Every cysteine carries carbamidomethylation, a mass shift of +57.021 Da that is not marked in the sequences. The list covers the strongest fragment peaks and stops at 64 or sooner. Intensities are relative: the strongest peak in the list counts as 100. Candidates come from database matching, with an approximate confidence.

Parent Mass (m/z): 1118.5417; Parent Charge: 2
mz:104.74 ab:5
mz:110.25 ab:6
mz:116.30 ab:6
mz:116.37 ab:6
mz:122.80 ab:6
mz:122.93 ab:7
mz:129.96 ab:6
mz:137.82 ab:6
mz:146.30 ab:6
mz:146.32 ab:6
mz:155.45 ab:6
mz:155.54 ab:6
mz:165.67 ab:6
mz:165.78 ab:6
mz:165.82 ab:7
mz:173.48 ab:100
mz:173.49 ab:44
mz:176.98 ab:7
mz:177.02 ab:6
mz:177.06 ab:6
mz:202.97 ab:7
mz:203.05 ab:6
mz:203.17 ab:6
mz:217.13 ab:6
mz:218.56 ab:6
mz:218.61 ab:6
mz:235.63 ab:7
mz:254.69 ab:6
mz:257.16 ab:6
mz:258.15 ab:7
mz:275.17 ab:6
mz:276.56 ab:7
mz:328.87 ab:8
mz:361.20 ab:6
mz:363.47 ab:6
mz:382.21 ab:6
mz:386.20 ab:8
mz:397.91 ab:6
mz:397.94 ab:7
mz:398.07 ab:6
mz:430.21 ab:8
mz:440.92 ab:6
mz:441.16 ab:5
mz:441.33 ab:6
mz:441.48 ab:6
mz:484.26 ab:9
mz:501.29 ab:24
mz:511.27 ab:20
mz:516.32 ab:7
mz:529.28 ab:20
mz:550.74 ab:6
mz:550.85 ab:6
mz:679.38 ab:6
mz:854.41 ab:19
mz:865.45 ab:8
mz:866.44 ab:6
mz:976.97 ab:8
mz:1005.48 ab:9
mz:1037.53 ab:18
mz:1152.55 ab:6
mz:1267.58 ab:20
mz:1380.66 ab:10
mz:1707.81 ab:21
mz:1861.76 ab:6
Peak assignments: 501.29 a6, 1707.81 y15, 529.28 b6, 1267.58 y11, 511.27 b6-H2O, 854.41 y15++, 1037.53 y9, 1380.66 y12, 386.20 y3-NH3, 865.45 y7, 516.32 y4, 258.15 y2-NH3, 1152.55 y10, 679.38 y5, 257.16 y2-H2O, 275.17 y2, 382.21 b5
Proposed peptide: VGAGPFPTELDDATGEYLQQK
Probability: 0.99
Close rivals: none
Molecular formula: C99H150N24O35; Calculated mass: 2235.0695 Da; Precursor mass error: -0.3 ppm; Explained intensity: 33%; Bond coverage: 10 of 20; Protein: Adenylosuccinate synthetase (purA, Q725K9); Precursor neutral mass: 2235.069 Da; Order not fixed by the main ion series: V1-P5, P7-E9, A13-T14, G15-E16, L18-Q19, Q20-K21

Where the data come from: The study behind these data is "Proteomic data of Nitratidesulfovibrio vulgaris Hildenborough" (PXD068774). The origin of the sample is Nitratidesulfovibrio vulgaris str. Hildenborough. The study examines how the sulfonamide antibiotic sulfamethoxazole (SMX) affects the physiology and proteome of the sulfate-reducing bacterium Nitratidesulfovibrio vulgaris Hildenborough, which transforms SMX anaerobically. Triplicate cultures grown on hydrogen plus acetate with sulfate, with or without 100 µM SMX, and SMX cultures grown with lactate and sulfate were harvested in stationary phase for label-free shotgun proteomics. The sample: strain: Hildenborough DSM 644; material: whole cell pellet; treatment: no sulfamethoxazole; dose: 0 µM; medium: hydrogen, acetate, sulfate; time: day 31, late stationary phase; extract: tryptic digest of crude extract. The proteins had been digested by trypsin. Instrument used: Orbitrap Fusion. Fragmentation used: HCD.